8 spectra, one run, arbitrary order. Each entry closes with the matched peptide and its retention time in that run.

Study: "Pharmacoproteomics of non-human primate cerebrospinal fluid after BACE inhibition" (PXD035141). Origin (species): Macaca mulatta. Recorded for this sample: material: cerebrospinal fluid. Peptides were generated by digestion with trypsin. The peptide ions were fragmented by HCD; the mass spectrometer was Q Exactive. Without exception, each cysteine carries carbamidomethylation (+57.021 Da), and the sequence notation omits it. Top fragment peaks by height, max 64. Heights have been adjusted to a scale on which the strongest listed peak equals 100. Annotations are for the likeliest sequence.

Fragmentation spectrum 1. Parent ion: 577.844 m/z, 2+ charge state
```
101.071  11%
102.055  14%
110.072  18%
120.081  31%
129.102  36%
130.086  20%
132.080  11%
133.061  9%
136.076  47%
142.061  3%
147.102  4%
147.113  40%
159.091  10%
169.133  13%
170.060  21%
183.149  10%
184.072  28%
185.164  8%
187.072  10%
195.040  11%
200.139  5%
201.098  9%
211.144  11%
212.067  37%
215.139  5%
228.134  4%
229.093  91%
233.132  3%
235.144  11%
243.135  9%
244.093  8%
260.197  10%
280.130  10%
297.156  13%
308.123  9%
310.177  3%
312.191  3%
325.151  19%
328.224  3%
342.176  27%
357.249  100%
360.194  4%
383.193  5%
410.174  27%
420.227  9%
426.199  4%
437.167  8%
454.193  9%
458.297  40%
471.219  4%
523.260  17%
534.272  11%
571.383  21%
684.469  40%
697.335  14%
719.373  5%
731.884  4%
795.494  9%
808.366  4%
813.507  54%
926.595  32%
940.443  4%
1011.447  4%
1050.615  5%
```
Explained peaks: 147.113 -> y(1) +K | 260.197 -> y(2) +L | 357.249 -> y(3) +P | 458.297 -> y(4) +T | 571.383 -> y(5) +L | 684.469 -> y(6) +L | 813.507 -> y(7) +E | 926.595 -> y(8) +L | 229.093 -> b(2) +NN | 342.176 -> b(3) +L | 471.219 -> b(4) +E | 129.102 -> y(1)-H2O | 130.086 -> y(1)-NH3 | 795.494 -> y(7)-H2O | 212.067 -> b(2)-NH3 | 325.151 -> b(3)-NH3 | 454.193 -> b(4)-NH3 | 201.098 -> a(2) | 183.149 -> internal PL-CO | 200.139 -> internal NL-CO | 211.144 -> internal PL | 215.139 -> internal LT | 228.134 -> internal NL | 243.135 -> internal LE | 312.191 -> internal LTP | 328.224 -> internal LLT | 102.055 -> E immonium
Peptide call: NNLELLTPLK (0.99)
Recorded at 118.4 min

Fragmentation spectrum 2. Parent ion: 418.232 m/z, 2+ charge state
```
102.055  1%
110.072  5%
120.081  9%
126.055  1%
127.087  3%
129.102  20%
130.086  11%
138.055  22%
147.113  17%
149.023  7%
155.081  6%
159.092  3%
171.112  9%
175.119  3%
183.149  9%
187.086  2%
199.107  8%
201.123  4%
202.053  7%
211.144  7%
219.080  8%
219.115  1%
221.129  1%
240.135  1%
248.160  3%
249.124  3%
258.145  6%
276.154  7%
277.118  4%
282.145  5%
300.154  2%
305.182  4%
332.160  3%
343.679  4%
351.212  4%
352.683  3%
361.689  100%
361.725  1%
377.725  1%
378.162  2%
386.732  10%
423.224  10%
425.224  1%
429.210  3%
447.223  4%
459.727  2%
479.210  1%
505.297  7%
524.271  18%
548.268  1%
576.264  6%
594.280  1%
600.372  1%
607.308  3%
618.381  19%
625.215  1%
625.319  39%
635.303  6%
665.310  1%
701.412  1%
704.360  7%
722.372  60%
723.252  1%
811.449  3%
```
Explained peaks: 147.113 -> y(1) +K | 276.154 -> y(2) +E | 423.224 -> y(3) +F | 524.271 -> y(4) +T | 625.319 -> y(5) +T | 722.372 -> y(6) +P | 361.689 -> y(6)++ | 211.144 -> b(2) +IP | 129.102 -> y(1)-H2O | 130.086 -> y(1)-NH3 | 258.145 -> y(2)-H2O | 607.308 -> y(5)-H2O | 704.360 -> y(6)-H2O | 352.683 -> y(6)-H2O++ | 183.149 -> a(2) | 171.112 -> internal PT-CO | 199.107 -> internal PT | 221.129 -> internal TF-CO | 249.124 -> internal TF | 277.118 -> internal FE | 282.145 -> internal PTT-H2O | 300.154 -> internal PTT | 447.223 -> internal PTTF | 479.210 -> internal TTFE | 576.264 -> internal PTTFE | 102.055 -> E immonium | 120.081 -> F immonium
Peptide call: IPTTFEK (0.99)
Recorded at 47.7 min

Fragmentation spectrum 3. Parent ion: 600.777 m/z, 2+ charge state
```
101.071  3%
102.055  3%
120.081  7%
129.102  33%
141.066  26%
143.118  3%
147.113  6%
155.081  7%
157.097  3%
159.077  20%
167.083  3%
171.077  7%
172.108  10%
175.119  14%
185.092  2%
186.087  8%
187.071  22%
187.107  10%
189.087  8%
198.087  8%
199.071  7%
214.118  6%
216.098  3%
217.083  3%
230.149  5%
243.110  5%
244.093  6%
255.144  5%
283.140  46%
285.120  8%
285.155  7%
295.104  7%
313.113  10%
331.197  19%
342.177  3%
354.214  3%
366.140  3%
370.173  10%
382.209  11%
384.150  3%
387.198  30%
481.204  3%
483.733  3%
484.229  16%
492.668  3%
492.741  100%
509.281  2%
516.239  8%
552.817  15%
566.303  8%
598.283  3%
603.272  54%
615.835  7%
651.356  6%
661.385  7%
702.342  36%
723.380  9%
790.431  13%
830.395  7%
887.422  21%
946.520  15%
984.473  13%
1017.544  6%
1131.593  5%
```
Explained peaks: 175.119 -> y(1) +R | 387.198 -> y(3) +PD | 516.239 -> y(4) +E | 603.272 -> y(5) +S | 702.342 -> y(6) +V | 830.395 -> y(7) +Q | 887.422 -> y(8) +G | 984.473 -> y(9) +P | 492.741 -> y(9)++ | 217.083 -> b(2) +ES | 598.283 -> b(6) | 370.173 -> y(3)-NH3 | 483.733 -> y(9)-H2O++ | 484.229 -> y(9)-NH3++ | 199.071 -> b(2)-H2O | 481.204 -> b(5)-H2O | 102.055 -> a(1) | 189.087 -> a(2) | 155.081 -> internal PG | 157.097 -> internal SP-CO | 167.083 -> internal SP-H2O | 185.092 -> internal SP | 186.087 -> internal GQ | 187.107 -> internal VS | 283.140 -> internal PGQ | 285.155 -> internal GQV | 382.209 -> internal PGQV | 101.071 -> Q immonium
Peptide call: ESPGQVSEPDR (0.99)
Recorded at 26.0 min

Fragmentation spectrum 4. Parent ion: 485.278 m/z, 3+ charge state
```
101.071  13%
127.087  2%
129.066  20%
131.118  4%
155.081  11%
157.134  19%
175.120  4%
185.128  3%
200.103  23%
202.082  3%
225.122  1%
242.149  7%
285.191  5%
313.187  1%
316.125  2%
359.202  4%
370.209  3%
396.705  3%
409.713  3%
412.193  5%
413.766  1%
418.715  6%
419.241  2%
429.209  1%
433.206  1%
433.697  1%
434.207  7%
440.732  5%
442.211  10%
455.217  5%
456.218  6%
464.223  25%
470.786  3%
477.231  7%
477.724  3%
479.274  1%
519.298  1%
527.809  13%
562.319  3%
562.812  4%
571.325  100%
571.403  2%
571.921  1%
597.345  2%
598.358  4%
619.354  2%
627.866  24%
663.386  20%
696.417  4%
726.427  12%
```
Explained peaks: 175.120 -> y(1) +R | 359.202 -> y(3) +PS | 413.766 -> y(7)++ | 470.786 -> y(8)++ +N | 527.809 -> y(9)++ +N | 571.325 -> y(10)++ +S | 627.866 -> y(11)++ +I | 663.386 -> y(12)++ +A | 129.066 -> b(2) +GA | 200.103 -> b(3) +A | 313.187 -> b(4) +I | 597.345 -> y(5)-NH3 | 696.417 -> y(6)-NH3 | 519.298 -> y(9)-NH3++ | 562.319 -> y(10)-H2O++ | 562.812 -> y(10)-NH3++ | 619.354 -> y(11)-NH3++ | 101.071 -> a(2) | 285.191 -> a(4) | 479.274 -> precursor-H2O+++ | 157.134 -> internal AI-CO | 185.128 -> internal AI | 202.082 -> internal SN | 316.125 -> internal SNN | 429.209 -> internal ISNN
Peptide call: GAAISNNIVVRPSR (0.99)
Recorded at 53.8 min

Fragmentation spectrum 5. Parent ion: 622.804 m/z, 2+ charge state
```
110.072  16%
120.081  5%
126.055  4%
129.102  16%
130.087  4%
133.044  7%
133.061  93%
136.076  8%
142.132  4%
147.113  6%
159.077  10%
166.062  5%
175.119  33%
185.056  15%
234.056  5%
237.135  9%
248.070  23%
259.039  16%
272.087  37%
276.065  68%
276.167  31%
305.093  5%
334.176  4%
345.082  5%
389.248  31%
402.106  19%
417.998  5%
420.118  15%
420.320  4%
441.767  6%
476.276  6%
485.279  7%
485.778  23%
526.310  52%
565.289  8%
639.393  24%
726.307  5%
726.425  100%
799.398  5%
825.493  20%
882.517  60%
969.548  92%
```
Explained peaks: 175.119 -> y(1) +R | 276.167 -> y(2) +T | 389.248 -> y(3) +L | 526.310 -> y(4) +H | 639.393 -> y(5) +L | 726.425 -> y(6) +S | 825.493 -> y(7) +V | 882.517 -> y(8) +G | 969.548 -> y(9) +S | 485.279 -> y(9)++ | 565.289 -> y(10)++ +C | 276.065 -> b(2) +DC | 420.118 -> b(4) +SG | 476.276 -> y(9)-H2O++ | 345.082 -> b(3)-H2O | 402.106 -> b(4)-H2O | 248.070 -> a(2) | 305.093 -> internal CSG | 110.072 -> H immonium | 133.044 -> C(cam) immonium
Peptide call: DCSGVSLHLTR (0.99)
Recorded at 63.5 min

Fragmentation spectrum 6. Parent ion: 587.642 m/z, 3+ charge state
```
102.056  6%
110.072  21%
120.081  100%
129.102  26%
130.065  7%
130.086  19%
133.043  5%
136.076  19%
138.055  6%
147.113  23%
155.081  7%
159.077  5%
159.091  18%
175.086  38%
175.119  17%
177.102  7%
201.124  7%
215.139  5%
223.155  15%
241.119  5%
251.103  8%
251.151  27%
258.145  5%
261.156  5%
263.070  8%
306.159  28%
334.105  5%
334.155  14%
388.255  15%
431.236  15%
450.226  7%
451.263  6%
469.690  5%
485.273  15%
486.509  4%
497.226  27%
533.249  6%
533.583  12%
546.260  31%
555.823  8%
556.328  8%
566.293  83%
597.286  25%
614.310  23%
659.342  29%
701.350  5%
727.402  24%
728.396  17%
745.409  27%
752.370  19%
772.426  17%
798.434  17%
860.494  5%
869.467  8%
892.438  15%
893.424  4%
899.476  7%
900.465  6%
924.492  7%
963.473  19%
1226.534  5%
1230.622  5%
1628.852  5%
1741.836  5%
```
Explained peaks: 147.113 -> y(1) +K | 388.255 -> y(3) +LQ | 745.409 -> y(6) +DLE | 892.438 -> y(7) +M(ox) | 963.473 -> y(8) +A | 258.145 -> b(2) +KE | 614.310 -> b(5) +LEN | 727.402 -> b(6) +L | 798.434 -> b(7) +A | 869.467 -> b(8) +A | 129.102 -> y(1)-H2O | 130.086 -> y(1)-NH3 | 728.396 -> y(6)-NH3 | 899.476 -> y(8)-CH4SO | 241.119 -> b(2)-NH3 | 597.286 -> b(5)-NH3 | 334.105 -> internal AM(ox)D | 102.056 -> E immonium
Peptide call: KELENLAAM(ox)DLELQK (0.99)
Recorded at 111.7 min

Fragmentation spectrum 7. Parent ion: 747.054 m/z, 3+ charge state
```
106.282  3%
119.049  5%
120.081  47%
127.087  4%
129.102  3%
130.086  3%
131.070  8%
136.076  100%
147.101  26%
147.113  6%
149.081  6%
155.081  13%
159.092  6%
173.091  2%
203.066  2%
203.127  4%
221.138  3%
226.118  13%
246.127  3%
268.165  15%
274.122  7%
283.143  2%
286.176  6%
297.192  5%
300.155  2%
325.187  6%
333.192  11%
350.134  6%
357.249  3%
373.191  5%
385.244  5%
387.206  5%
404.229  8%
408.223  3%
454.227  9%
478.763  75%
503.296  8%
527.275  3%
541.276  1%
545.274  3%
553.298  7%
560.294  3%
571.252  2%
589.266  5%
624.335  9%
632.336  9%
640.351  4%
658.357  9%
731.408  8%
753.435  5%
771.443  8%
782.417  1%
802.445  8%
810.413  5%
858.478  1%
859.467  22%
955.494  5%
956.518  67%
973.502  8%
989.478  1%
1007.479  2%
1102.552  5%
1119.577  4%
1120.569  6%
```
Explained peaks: 147.113 -> y(1) +K | 333.192 -> y(2) +W | 404.229 -> y(3) +A | 503.296 -> y(4) +V | 632.336 -> y(5) +E | 731.408 -> y(6) +V | 802.445 -> y(7) +A | 859.467 -> y(8) +G | 956.518 -> y(9) +P | 478.763 -> y(9)++ | 1119.577 -> y(10) +Y | 560.294 -> y(10)++ | 173.091 -> b(2) +AT | 286.176 -> b(3) +L | 385.244 -> b(4) +V | 545.274 -> b(5) +C | 658.357 -> b(6) +L | 771.443 -> b(7) +I | 858.478 -> b(8) +S | 973.502 -> b(9) +D | 1120.569 -> b(10) +F | 129.102 -> y(1)-H2O | 130.086 -> y(1)-NH3 | 387.206 -> y(3)-NH3 | 155.081 -> b(2)-H2O | 268.165 -> b(3)-H2O | 640.351 -> b(6)-H2O | 753.435 -> b(7)-H2O | 955.494 -> b(9)-H2O | 1102.552 -> b(10)-H2O | 357.249 -> a(4) | 203.066 -> internal SD | 226.118 -> internal PGA | 246.127 -> internal CL-CO | 274.122 -> internal CL | 300.155 -> internal AVE | 325.187 -> internal PGAV | 350.134 -> internal SDF | 373.191 -> internal LVC | 454.227 -> internal PGAVE | 553.298 -> internal PGAVEV | 120.081 -> F immonium | 136.076 -> Y immonium | 159.092 -> W immonium
Peptide call: ATLVCLISDFYPGAVEVAWK (0.99)
Recorded at 213.8 min

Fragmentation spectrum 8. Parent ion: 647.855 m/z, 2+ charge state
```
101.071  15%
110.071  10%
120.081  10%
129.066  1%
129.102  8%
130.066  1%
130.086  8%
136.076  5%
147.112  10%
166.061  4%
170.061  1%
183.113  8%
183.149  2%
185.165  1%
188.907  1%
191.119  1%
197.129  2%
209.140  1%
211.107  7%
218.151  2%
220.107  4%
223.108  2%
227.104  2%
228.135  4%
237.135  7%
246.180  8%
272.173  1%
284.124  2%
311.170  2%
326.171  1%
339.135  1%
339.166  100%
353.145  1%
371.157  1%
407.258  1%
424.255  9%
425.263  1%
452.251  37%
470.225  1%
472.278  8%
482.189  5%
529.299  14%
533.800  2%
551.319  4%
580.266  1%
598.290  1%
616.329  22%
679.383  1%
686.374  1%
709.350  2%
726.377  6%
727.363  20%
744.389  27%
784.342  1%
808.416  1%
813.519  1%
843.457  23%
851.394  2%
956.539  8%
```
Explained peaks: 147.112 -> y(1) +K | 246.180 -> y(2) +V | 472.278 -> y(4) +PE | 529.299 -> y(5) +G | 616.329 -> y(6) +S | 744.389 -> y(7) +Q | 843.457 -> y(8) +V | 956.539 -> y(9) +L | 211.107 -> b(2) +(pyro)-QV | 339.166 -> b(3) +Q | 452.251 -> b(4) +L | 551.319 -> b(5) +V | 679.383 -> b(6) +Q | 129.102 -> y(1)-H2O | 130.086 -> y(1)-NH3 | 726.377 -> y(7)-H2O | 727.363 -> y(7)-NH3 | 533.800 -> y(10)-H2O++ | 183.113 -> a(2) | 311.170 -> a(3) | 424.255 -> a(4) | 227.104 -> internal PE | 228.135 -> internal VQ | 284.124 -> internal GPE | 326.171 -> internal PEV | 371.157 -> internal SGPE | 101.071 -> Q immonium
Peptide call: (pyro)-QVQLVQSGPEVK (0.99)
Recorded at 113.3 min